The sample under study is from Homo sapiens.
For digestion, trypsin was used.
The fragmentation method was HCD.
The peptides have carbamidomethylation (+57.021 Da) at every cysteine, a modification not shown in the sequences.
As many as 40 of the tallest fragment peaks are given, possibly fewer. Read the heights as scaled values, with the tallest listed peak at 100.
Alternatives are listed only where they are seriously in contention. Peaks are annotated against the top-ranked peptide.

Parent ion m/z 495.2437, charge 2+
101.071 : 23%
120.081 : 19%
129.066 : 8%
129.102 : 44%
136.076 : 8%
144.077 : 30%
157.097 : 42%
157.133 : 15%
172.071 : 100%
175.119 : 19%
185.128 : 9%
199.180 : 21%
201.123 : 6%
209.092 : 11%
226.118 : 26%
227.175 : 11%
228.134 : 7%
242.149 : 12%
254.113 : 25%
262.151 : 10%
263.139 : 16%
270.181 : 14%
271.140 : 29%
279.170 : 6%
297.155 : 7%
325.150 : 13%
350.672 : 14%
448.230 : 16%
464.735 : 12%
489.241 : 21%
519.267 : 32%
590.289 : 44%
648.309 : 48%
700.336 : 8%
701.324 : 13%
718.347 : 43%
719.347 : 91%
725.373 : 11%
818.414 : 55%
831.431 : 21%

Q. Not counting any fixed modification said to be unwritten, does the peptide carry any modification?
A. Yes. Modification entry: carbamylation on the N-terminus.

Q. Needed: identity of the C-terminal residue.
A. R = arginine.

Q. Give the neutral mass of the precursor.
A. 988.473 Da, i.e. (m/z − 1.00728) × 2.

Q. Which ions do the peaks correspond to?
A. y1 = 175.119, y2 = 262.151, y3 = 448.230, y4 = 519.267, y5 = 648.309, y6 = 719.347, y7 = 818.414, b1 = 172.071, b2 = 271.140, b2-NH3 = 254.113, b3-NH3 = 325.150, a1 = 144.077, Imm-Q = 101.071

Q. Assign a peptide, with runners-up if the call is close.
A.
* [+43.0058]-QVAEAWSR: 0.99